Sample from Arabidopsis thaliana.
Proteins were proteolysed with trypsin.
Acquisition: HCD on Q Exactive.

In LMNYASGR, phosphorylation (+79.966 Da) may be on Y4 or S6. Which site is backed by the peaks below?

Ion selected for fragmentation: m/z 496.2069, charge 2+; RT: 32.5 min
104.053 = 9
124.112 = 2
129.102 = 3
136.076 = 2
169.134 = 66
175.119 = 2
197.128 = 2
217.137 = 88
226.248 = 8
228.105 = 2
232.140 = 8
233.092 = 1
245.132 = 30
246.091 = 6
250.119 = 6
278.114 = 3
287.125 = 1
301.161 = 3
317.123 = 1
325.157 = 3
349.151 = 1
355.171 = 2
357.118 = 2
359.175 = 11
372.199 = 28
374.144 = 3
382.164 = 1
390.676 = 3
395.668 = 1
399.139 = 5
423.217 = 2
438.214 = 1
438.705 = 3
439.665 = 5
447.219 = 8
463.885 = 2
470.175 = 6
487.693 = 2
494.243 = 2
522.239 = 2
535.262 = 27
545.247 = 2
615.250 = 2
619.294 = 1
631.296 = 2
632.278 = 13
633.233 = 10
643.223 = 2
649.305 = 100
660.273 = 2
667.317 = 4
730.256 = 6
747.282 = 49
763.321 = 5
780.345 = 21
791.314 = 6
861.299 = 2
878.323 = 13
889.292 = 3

Evidence: y3 at 399.139, y4 at 470.175 and b4 at 522.239. Fits S6. Does not fit Y4. The modification is located at S6, i.e. LMNYAS[Phospho]GR.

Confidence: firm
Peak assignments:
y6-H3PO4	649.31
a2	217.14
y6	747.28
b2	245.13
y4-H3PO4	372.20
y5-H3PO4	535.26
y7-H3PO4	780.35
y7	878.32
b3	359.18
y5	633.23
immonium M	104.05
parent-H3PO4^2+	447.22
y2	232.14
y6-NH3	730.26
int. MN	246.09
int. NY-CO	250.12
y4	470.18
y7^2+	439.67
y3	399.14
y3-H3PO4	301.16
y7-H3PO4^2+	390.68
y6^2+	374.14
int. NY	278.11
y6-H3PO4^2+	325.16
a4	494.24
parent-NH3^2+	487.69
immonium Y	136.08
y1	175.12
b4	522.24
y7-NH3	861.30
y5^2+	317.12
int. NYA	349.15